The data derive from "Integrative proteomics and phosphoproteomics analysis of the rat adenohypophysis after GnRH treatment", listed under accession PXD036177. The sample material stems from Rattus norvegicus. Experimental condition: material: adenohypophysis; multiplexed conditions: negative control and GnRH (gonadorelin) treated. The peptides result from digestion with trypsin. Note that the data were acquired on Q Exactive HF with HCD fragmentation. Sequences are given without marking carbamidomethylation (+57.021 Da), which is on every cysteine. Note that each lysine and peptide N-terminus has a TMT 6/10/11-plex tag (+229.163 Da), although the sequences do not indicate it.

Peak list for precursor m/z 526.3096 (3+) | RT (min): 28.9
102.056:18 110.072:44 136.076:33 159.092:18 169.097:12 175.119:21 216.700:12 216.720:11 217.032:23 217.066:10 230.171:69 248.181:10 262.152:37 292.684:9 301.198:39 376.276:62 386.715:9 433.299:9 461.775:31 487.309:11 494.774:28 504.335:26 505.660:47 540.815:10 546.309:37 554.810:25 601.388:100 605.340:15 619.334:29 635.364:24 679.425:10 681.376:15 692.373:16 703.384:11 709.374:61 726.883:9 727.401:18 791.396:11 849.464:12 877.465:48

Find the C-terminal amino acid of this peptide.
The residue is lysine (K).

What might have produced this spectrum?
1. TTNYPAVPQK - 99%

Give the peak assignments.
601.388 [y3+], 230.171 [cleaved tag], 376.276 [y1+], 709.374 [b4+], 877.465 [b6+], 301.198 [y3++], 546.309 [b3+], 136.076 [immonium Y], 504.335 [y2+], 681.376 [a4+], 849.464 [a6+], 169.097 [int PA], 487.309 [y2-NH3+], 292.684 [y3-NH3++]

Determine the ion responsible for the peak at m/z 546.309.
The peak at m/z 546.309 is the ion b3+, which here means the first 3 residues (TTN), charge 1+.